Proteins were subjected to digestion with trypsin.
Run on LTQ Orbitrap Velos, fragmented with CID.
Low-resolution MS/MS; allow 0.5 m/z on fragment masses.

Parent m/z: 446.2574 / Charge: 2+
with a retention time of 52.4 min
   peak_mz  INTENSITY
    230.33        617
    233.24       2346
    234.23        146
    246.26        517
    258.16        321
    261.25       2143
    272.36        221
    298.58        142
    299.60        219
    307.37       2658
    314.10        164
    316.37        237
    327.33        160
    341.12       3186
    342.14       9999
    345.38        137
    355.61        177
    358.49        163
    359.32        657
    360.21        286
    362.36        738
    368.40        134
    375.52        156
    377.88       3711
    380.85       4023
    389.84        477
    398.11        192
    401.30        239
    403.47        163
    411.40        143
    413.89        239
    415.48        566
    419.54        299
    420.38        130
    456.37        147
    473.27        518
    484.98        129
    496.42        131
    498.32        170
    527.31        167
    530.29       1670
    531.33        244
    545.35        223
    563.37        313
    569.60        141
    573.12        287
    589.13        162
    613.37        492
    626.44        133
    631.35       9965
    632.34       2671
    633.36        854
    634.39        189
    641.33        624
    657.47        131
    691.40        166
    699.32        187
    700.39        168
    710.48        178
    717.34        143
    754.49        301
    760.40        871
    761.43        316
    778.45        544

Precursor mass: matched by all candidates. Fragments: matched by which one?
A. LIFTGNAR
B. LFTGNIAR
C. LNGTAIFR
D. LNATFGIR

It's B: LFTGNIAR. Counting the matched b and y ions gives 5 for A, 12 for B, 3 for C and 6 for D.

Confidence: firm, 99%
Peaks accounted for:
246.26  y2
359.32  y3
473.27  y4
530.29  y5
631.35  y6
316.37  y6(2+)
778.45  y7
389.84  y7(2+)
261.25  b2
362.36  b3
341.12  y3-18
613.37  y6-18
307.37  y6-18(2+)
760.40  y7-18
380.85  y7-18(2+)
401.30  b4-18
233.24  a2
531.33  y5+i
632.34  y6+i